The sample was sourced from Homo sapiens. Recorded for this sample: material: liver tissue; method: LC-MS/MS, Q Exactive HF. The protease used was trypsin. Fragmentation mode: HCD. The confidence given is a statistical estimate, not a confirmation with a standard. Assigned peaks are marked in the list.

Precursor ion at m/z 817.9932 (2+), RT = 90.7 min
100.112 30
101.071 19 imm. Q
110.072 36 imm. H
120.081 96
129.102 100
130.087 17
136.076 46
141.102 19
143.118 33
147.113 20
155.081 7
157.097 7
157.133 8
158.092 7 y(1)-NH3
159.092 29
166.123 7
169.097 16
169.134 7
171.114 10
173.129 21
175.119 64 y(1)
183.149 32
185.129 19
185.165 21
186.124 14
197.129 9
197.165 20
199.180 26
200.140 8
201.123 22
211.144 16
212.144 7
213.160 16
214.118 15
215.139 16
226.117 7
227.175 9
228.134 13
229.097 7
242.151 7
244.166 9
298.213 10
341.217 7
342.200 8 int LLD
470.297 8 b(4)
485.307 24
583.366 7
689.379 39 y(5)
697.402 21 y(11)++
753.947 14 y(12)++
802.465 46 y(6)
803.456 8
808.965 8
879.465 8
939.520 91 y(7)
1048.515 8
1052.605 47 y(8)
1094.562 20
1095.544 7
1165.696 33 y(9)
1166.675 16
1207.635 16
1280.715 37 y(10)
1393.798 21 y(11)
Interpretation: KLLDLLHLQLIC[Carbamidomethyl]R [0.99]
PTMs: carbamidomethylation on C12 | Molecular formula: C74H131N21O18S | Organism: Homo sapiens | Measured neutral mass: 1633.972 Da